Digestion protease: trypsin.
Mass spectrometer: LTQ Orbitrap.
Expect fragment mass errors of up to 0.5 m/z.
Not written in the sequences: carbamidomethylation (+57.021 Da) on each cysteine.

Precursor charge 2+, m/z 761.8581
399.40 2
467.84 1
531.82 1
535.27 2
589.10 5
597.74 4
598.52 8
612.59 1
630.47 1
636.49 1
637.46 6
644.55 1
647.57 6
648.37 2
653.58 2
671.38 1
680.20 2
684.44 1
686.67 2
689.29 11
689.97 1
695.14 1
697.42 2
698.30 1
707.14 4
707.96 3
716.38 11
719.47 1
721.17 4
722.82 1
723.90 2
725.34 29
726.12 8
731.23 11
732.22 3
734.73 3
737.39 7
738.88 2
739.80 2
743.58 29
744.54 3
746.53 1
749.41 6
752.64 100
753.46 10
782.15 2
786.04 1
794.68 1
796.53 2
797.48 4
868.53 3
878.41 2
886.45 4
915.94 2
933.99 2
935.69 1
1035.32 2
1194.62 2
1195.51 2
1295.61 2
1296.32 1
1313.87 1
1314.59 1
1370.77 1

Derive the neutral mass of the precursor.
1521.702 Da, calculated as (m/z − 1.00728) × 2.

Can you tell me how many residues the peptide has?
The peptide has 14 residues.

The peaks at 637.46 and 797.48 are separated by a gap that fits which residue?
The interval measures 160.02 and matches cysteine (C) with carbamidomethylation, residue mass 160.03.

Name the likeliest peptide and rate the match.
EVVCTHCPTGTAGK[+6.0201]
Match confidence: near certain

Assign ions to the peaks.
y11²⁺: 598.52
y7: 637.46
p-H2O²⁺: 752.64
y8: 797.48
b7-H2O: 868.53
b7: 886.45

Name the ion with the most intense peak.
You are looking at p-H2O²⁺ at m/z 752.64, which corresponds to the whole peptide after loss of water.

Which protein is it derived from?
Laminin subunit gamma-1 (Lamc1, P02468), residues 787 to 800.

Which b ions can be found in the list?
b7.